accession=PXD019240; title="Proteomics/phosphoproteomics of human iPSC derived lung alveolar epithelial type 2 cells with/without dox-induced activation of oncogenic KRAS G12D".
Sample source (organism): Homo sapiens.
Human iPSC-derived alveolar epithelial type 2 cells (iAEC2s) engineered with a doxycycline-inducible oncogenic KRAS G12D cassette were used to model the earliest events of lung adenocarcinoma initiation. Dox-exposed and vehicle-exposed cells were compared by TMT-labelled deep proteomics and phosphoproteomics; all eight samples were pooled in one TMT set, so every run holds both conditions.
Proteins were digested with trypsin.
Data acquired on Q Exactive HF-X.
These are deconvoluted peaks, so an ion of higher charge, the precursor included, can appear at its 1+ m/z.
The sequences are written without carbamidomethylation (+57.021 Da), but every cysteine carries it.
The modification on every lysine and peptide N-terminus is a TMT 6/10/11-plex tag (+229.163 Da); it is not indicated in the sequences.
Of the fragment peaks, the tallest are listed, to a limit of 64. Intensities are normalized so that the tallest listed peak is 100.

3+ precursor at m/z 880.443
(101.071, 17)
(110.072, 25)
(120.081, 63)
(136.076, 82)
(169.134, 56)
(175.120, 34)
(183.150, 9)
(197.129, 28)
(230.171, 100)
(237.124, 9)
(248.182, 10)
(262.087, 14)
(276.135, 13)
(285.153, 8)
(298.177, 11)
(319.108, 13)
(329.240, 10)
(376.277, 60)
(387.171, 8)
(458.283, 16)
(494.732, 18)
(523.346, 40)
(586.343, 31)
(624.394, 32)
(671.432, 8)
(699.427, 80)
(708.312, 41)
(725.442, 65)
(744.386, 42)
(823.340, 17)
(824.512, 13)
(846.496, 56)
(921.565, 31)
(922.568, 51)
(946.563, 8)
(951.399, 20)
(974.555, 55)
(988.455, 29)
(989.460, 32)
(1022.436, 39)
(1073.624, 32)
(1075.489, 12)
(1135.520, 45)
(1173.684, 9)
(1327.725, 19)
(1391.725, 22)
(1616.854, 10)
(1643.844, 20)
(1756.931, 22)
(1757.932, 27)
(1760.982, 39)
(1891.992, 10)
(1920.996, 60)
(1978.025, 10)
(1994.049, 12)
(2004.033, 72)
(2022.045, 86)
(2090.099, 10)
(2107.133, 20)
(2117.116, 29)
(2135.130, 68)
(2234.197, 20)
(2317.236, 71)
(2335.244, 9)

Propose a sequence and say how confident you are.
VEQLFQVM(ox)NGILAQDSACSQR (high)

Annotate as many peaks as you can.
175.120 y1 | 708.312 y6 | 823.340 y7 | 951.399 y8 | 1022.436 y9 | 1135.520 y10 | 329.240 b1 | 458.283 b2 | 586.343 b3 | 699.427 b4 | 846.496 b5 | 974.555 b6 | 1073.624 b7 | 1391.725 b10 | 2090.099 b17 | 1327.725 b10-CH4SO | 671.432 a4 | 946.563 a6 | 319.108 int. M(ox)NG | 101.071 Imm-Q | 120.081 Imm-F | 230.171 whole tag

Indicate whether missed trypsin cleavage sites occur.
Zero.